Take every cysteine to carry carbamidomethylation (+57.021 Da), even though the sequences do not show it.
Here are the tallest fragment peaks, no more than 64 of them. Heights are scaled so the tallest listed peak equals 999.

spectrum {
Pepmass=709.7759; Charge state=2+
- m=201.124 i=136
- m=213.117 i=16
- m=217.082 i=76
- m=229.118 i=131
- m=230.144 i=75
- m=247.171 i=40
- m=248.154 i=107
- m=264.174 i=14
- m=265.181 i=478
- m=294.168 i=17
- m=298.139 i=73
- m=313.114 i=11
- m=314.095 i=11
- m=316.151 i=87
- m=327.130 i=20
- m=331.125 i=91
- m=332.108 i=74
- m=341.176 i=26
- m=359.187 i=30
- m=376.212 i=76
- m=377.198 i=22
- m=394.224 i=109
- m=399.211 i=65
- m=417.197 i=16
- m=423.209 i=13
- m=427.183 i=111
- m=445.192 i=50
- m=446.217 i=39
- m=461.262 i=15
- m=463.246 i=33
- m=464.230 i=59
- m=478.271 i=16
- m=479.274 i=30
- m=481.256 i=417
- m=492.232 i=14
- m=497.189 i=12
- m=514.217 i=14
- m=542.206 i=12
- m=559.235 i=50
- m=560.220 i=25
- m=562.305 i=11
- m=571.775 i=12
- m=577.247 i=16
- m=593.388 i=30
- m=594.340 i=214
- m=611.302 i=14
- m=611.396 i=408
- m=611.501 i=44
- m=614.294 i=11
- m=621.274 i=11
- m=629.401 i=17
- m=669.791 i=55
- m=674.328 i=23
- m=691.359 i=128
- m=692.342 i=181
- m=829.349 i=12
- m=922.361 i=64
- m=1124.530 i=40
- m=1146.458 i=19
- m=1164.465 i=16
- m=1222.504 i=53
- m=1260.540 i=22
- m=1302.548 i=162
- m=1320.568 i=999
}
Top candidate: RHES[Phospho]EEGDSHR
Probability: 90%
Mods: phosphorylation on S4 | Elemental formula: C51H80N21O25P | Monoisotopic mass: 1417.5372 Da | Explained intensity: 5% | Cleavages seen: 4 of 10 | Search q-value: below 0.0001 | Source protein: Pre-mRNA 3'-end-processing factor FIP1 (FIP1L1, Q6UN15) | Protein positions: 551-561 | Protein's organism: Homo sapiens | Stretches of unproven order: R1-H2, E5-D8, S9-R11
Matched peaks: 294.168 [b2], 399.211 [y3], 423.209 [b3], 492.232 [b4-H3PO4], 514.217 [y9-H3PO4++], 621.274 [b5-H3PO4], 829.349 [y7], 922.361 [b8-H3PO4], 1146.458 [b10-H3PO4], 1164.465 [y10-H3PO4]

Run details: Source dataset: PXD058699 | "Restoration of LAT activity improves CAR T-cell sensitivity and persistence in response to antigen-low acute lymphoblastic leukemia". Species: Homo sapiens. The protease used was trypsin. The peptides were measured on Q Exactive HF-X. Fragment m/z values are singly charged equivalents where a charge could be assigned, and as recorded otherwise.